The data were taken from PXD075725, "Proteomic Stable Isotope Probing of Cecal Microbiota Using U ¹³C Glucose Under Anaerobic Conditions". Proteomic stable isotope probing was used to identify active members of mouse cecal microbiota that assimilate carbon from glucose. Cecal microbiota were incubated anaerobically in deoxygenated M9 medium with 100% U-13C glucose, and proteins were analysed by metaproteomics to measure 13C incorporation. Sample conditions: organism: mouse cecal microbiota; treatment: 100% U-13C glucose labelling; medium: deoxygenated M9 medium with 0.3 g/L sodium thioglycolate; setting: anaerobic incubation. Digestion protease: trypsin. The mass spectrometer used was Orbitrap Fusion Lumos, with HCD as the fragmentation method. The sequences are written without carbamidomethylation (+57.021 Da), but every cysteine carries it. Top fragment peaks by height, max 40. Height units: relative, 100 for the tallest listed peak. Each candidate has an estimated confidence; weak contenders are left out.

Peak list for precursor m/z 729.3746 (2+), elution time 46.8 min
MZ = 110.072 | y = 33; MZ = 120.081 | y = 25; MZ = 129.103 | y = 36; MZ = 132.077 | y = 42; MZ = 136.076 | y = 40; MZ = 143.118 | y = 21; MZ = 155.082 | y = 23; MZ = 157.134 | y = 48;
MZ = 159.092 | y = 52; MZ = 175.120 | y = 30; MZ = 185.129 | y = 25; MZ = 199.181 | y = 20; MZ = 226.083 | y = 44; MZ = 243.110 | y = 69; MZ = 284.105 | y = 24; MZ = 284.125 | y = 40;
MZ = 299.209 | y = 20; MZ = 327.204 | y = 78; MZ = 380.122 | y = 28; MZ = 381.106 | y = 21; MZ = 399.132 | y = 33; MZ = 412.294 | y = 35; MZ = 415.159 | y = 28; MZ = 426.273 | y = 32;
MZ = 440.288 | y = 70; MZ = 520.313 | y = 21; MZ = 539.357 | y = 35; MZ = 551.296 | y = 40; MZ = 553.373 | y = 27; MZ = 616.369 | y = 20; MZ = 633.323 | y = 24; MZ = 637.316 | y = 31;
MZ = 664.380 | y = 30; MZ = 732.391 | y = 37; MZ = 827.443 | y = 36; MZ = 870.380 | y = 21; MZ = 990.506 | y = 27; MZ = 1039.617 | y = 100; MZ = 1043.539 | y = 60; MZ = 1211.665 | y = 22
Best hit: LAPGEYYIYVNR (prob. 0.99)
Modified residues: none | Bond coverage: 6 of 11 | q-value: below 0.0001 | Neutral mass: 1456.735 Da | Residues the ladder does not order: L1-A2, P3-E5, Y9-N11
Peak annotations: 157.134: a2, 284.125: internal PGE, 136.076: immonium Y, 551.296: y4, 827.443: y6, 637.316: y10^2+, 664.380: y5, 175.120: y1, 990.506: y7, 185.129: b2